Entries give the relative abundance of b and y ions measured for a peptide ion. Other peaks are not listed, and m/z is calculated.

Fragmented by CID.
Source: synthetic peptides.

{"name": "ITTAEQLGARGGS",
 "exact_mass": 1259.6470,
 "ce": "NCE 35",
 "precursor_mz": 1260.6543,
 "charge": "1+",
 "m_z": [376.194,447.231,504.252,516.266,617.337,644.325,745.395,757.409,814.430,874.438,885.468,945.475,1041.569,1046.522,1098.590,1147.570,1155.612],
 "height": [200,300,600,400,1000,800,7998,500,500,500,900,1899,10000,1500,1200,300,3999],
 "label": ["y4+","y5+","y6+","b5+","y7+","b6+","y8+","b7+","b8+","y9+","b9+","y10+","b10+","y11+","b11+","y12+","b12+"]}

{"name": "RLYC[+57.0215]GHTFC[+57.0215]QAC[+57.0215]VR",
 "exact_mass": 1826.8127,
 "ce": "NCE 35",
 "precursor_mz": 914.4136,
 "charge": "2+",
 "m_z": [433.256,434.218,444.711,470.710,505.255,518.245,521.234,589.763,593.286,633.314,650.308,662.290,697.808,698.289,777.824,779.821,787.367,793.344,827.358,836.363,888.414,940.413,1035.483,1041.460,1178.519,1195.514,1235.541,1323.572,1394.609,1395.571,1554.640,1558.635,1653.708,1671.719],
 "height": [3530,1765,1765,1765,2354,588,588,4119,1765,3530,4707,8237,4119,8237,5293,2354,10000,4119,7061,3530,6470,4119,2354,5293,5293,1765,7646,2354,3530,3530,1177,4119,4119,2354],
 "label": ["b3+","y3+","b7++","y7++","y4+","b8++","y8++","y9++","b4+","y5+","b5+","b10++","b11++","y11++","b12++","y12++","b6+","y6+","b13++","y13++","b7+","y7+","b8+","y8+","y9+","b9+","y10+","b10+","b11+","y11+","b12+","y12+","b13+","y13+"]}

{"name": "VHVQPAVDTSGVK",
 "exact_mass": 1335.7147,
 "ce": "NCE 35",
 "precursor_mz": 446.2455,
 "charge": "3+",
 "m_z": [281.161,303.203,303.658,316.679,336.203,353.193,366.214,390.235,423.727,437.237,464.262,474.251,491.282,517.767,595.812,606.309,632.352,705.378,731.420],
 "height": [4700,2700,400,10000,100,1600,5698,200,500,1200,1899,300,700,100,400,5098,2100,7100,200],
 "label": ["b5++","y3+","y6++","b6++","b3+","y7++","b7++","y4+","b8++","y9++","b4+","b9++","y5+","b10++","b12++","y6+","b6+","y7+","b7+"]}

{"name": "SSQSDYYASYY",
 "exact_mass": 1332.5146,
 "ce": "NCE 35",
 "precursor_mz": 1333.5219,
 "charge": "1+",
 "m_z": [505.189,666.277,668.252,829.340,831.316,902.353,944.367,989.385,1031.399,1152.448,1159.458],
 "height": [370,864,988,617,2839,4568,370,4197,247,10000,370],
 "label": ["b5+","y5+","b6+","y6+","b7+","b8+","y7+","b9+","y8+","b10+","y9+"]}

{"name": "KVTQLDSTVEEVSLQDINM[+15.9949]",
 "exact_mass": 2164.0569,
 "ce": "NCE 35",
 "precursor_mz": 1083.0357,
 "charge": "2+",
 "m_z": [393.180,457.277,508.207,570.361,615.814,636.266,685.388,749.350,765.406,772.420,829.436,836.382,873.468,886.949,935.450,943.491,972.536,1000.513,1064.493,1101.579,1193.535,1230.621,1292.604,1329.690,1393.651,1416.722,1480.684,1529.806,1595.710,1657.864,1708.795,1772.891,1885.975,1937.901],
 "height": [200,200,800,400,300,1700,700,1000,200,300,300,5098,800,500,1500,400,3101,1600,1500,1400,1899,1899,500,10000,200,1200,500,3000,300,1801,200,500,1801,200],
 "label": ["y3+","b4+","y4+","b5+","b11++","y5+","b6+","y6+","b14++","b7+","b15++","y7+","b8+","b16++","y8+","b17++","b9+","b18++","y9+","b10+","y10+","b11+","y11+","b12+","y12+","b13+","y13+","b14+","y14+","b15+","y15+","b16+","b17+","y17+"]}

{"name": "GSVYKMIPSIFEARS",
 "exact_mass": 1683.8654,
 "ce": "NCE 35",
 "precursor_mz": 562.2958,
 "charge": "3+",
 "m_z": [244.129,262.151,305.153,333.188,361.695,390.210,407.193,438.736,453.738,462.231,482.252,510.280,535.287,538.794,609.299,612.328,639.847,666.328,676.850,712.368,721.379,722.383,770.913,779.412,790.419,809.415,814.429,906.468,963.497,1076.581],
 "height": [100,200,2100,2100,600,600,200,300,6602,3799,800,800,1300,2900,10000,1801,300,300,2400,3101,1500,900,700,6699,5898,400,100,600,900,1500],
 "label": ["b3+","y2+","y5++","y3+","y6++","b7++","b4+","b8++","y8++","y4+","b9++","y9++","b5+","b10++","y5+","b11++","y11++","b6+","b12++","b13++","y12++","y6+","y13++","b7+","b14++","y7+","y14++","y8+","b9+","b10+"]}

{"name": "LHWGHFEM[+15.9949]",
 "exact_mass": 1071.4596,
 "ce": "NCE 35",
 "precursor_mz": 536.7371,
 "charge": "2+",
 "m_z": [166.053,251.150,295.096,316.159,389.693,411.666,437.230,442.164,454.214,480.195,494.251,579.223,631.310,636.245,778.378,822.324,907.421],
 "height": [2200,6299,1100,100,300,100,2100,1700,3701,5601,600,600,1899,1801,1899,10000,3601],
 "label": ["y1+","b2+","y2+","b5++","b6++","y6++","b3+","y3+","b7++","y7++","b4+","y4+","b5+","y5+","b6+","y6+","b7+"]}

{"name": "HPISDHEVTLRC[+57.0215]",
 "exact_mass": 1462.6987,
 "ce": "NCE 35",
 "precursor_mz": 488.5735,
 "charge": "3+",
 "m_z": [179.048,235.119,275.144,275.635,335.150,344.164,389.200,408.685,435.235,448.234,457.729,508.743,515.243,549.281,550.262,558.759,565.285,615.301,643.336,648.350,663.827,687.321,777.392,816.363,914.451,915.432,1116.510],
 "height": [300,1100,300,200,2400,2600,200,5000,1300,1500,3701,300,200,5801,2900,900,200,1700,1000,5801,10000,1000,2100,100,200,100,200],
 "label": ["y1+","b2+","y4++","b5++","y2+","b6++","y6++","b7++","b4+","y3+","y7++","b9++","y8++","y4+","b5+","y9++","b10++","y10++","b11++","y5+","y11++","b6+","y6+","b7+","y7+","b8+","y9+"]}

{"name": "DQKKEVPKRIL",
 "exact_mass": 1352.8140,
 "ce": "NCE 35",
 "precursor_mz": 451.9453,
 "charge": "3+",
 "m_z": [244.093,313.721,363.255,364.701,401.287,427.777,491.824,529.382,555.872,611.867,626.435,629.325,728.394],
 "height": [1111,7776,10000,1111,556,1111,3888,1666,7220,1666,6664,2222,1111],
 "label": ["b2+","y5++","y6++","b6++","y3+","y7++","y8++","y4+","y9++","b10++","y5+","b5+","b6+"]}

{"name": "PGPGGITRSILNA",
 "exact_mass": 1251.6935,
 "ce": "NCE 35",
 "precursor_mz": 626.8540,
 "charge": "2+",
 "m_z": [204.098,309.156,317.182,366.177,412.225,430.266,444.269,468.767,479.261,501.291,517.298,525.309,549.817,578.328,580.309,582.330,673.399,736.410,774.447,823.442,887.531,936.526,944.552,1049.610,1098.627],
 "height": [938,312,1562,938,625,312,312,1875,2188,312,2188,5625,4375,1250,1250,10000,1562,1875,7812,1250,1250,6250,938,7812,2188],
 "label": ["y2+","b4+","y3+","b5+","b9++","y4+","y8++","b10++","b6+","y10++","y5+","b11++","y11++","y12++","b7+","b12++","y6+","b8+","y7+","b9+","y8+","b10+","y9+","b11+","y11+"]}

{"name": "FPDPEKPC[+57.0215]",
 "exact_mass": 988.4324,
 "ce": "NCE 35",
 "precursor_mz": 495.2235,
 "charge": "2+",
 "m_z": [179.048,245.128,276.101,315.649,357.676,360.155,373.163,404.196,406.203,421.689,533.239,630.292,714.346,745.319,811.398,842.371],
 "height": [1899,1200,400,400,800,1400,1200,400,600,10000,500,3000,300,2100,3501,4299],
 "label": ["y1+","b2+","y2+","y5++","b6++","b3+","y6++","y3+","b7++","y7++","y4+","y5+","b6+","y6+","b7+","y7+"]}

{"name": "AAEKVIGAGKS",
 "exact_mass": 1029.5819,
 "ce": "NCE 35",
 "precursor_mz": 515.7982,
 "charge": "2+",
 "m_z": [234.145,272.124,291.166,362.203,370.719,380.240,399.229,400.219,419.225,444.761,463.277,480.280,499.287,532.309,612.372,631.377,669.393,740.430,759.472,797.452,888.515,925.547],
 "height": [600,800,1400,1200,200,1100,100,1700,7598,2300,2100,2300,5801,5098,10000,4500,1500,5400,3000,5498,1400,300],
 "label": ["y2+","b3+","y3+","y4+","b8++","y8++","b9++","b4+","y5+","y9++","b10++","y10++","b5+","y6+","b6+","y7+","b7+","b8+","y8+","b9+","y9+","b10+"]}